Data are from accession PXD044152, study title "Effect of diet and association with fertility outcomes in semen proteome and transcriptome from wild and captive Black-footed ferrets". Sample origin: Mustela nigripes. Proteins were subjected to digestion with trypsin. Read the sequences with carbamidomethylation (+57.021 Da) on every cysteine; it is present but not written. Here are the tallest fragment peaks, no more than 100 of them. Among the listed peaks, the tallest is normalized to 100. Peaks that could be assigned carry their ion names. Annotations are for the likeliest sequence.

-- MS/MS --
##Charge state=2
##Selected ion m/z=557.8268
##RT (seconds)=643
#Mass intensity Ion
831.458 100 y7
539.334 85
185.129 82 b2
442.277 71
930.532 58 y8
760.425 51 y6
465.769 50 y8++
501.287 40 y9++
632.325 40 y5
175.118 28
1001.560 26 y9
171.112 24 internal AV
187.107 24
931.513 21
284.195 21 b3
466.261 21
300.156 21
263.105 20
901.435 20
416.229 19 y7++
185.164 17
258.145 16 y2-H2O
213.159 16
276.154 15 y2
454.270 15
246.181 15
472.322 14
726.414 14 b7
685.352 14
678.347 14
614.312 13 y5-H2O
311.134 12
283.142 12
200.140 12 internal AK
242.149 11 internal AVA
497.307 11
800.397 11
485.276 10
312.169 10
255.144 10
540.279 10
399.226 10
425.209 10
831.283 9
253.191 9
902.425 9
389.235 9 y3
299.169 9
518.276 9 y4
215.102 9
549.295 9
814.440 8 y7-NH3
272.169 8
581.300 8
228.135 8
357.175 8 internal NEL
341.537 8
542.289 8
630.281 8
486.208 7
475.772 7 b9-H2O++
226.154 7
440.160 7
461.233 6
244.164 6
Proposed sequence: LAVAKNELEK
How sure: 0.99
Mods: none
Calculated monoisotopic mass: 1113.6394 Da
Precursor error: -0.3 ppm
Matched intensity: 49%
Bonds covered: 8 of 9
Neutral mass: 1113.639 Da
Stretches of unproven order: E9-K10